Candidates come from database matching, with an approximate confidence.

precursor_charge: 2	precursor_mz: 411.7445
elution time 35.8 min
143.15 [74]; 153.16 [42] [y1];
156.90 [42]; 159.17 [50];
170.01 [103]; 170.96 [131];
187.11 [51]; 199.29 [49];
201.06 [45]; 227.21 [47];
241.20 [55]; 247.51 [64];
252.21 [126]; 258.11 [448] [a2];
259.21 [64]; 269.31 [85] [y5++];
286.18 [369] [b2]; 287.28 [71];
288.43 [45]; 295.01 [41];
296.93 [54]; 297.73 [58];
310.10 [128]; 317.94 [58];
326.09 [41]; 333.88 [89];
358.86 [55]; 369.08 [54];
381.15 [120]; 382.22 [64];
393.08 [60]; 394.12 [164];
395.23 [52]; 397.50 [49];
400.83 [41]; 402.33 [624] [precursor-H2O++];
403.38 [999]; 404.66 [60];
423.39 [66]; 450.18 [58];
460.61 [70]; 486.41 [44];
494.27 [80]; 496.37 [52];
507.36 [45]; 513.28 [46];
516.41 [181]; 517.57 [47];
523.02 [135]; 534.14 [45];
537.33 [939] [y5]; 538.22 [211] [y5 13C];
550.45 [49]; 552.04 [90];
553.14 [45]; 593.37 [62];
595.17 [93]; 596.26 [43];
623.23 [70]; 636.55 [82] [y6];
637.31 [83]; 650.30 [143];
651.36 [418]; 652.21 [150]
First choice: WVSSPLK[Label:13C(6)] - probable, 95%
Modifications: a heavy SILAC label on K7; Molecular formula: C33[13C]6H61N9O10; Calculated mass: 821.4743 Da; Precursor error: +0.2 ppm; Intensity explained: 34%; Backbone bonds with an ion: 3 of 6; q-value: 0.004

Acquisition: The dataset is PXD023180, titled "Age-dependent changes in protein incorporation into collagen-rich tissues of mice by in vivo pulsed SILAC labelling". The sample was prepared from Mus musculus. Bone/cartilage: DTT/IAA, 4 M GuHCl, trypsin; plasma and cryomilled skin: urea/SDS extraction, methanol/chloroform precipitation, trypsin; C18 SPE. Nano-LC (50 cm EASY-Spray, 60 min gradient) on Orbitrap Fusion Lumos or Q Exactive HF. Experimental condition: treatment: pulsed SILAC heavy lysine diet. Enzyme: trypsin. Fragmentation method: CID. The fragment scans are low resolution (about ±0.5 m/z).